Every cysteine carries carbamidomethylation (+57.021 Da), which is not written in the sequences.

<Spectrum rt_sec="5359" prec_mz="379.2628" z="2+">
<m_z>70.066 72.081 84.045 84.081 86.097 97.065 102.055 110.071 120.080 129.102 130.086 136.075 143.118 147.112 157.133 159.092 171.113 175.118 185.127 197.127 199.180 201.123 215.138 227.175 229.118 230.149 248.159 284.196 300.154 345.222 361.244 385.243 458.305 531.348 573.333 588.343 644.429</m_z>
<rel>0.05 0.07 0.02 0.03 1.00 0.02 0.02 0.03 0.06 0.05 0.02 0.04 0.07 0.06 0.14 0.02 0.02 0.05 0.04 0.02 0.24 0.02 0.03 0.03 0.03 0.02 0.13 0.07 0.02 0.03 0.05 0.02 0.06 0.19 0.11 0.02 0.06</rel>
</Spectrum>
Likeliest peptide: LLGIITK, very likely
Modified residues: none; Mass error: +0.2 ppm; Matched intensity: 72%; Bond coverage: 6 of 6; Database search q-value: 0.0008; Order taken from the database: none
Assignments: immonium K-NH3 (84.08); immonium L/I (86.10); y1-H2O (129.10); y1-NH3 (130.09); internal LG-CO (143.12); y1 (147.11); internal LG (171.11); internal IT-H2O (197.13); a2 (199.18); internal IT (215.14); b2 (227.18); y2-H2O (230.15); y2 (248.16); b3 (284.20); y3 (361.24); internal GIIT (385.24); y5 (531.35); y6 (644.43)

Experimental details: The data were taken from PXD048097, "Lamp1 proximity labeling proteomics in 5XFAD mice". Species: Mus musculus. Recorded for this sample: treatment: proximity labeling with Lamp1 bait. The sample was digested using trypsin. MS2 spectra: HCD, acquired on Q Exactive.